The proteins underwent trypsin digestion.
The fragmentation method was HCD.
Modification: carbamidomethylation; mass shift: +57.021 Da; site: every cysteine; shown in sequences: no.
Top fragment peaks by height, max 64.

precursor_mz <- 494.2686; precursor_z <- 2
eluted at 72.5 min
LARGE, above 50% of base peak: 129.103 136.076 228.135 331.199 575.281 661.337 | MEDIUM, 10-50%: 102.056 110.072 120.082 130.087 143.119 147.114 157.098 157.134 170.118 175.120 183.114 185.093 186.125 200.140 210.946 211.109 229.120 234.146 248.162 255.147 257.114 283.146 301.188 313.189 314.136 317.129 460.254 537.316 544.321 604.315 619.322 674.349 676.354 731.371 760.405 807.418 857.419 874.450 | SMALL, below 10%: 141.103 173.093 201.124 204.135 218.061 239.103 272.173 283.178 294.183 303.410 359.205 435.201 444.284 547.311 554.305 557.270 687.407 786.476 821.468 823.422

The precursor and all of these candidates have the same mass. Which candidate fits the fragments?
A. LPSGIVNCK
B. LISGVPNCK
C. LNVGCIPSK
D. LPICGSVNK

Answer: C (LNVGCIPSK). b and y ions with a match: 2 for A, 2 for B, 9 for C and 2 for D.

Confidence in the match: 99%
Fragment matches: 147.114: y(1), 234.146: y(2), 331.199: y(3), 444.284: y(4), 604.315: y(5), 661.337: y(6), 760.405: y(7), 874.450: y(8), 228.135: b(2), 129.103: y(1)-H2O, 130.087: y(1)-NH3, 313.189: y(3)-H2O, 857.419: y(8)-NH3, 211.109: b(2)-NH3, 823.422: b(8)-H2O, 200.140: a(2), 317.129: int. VGC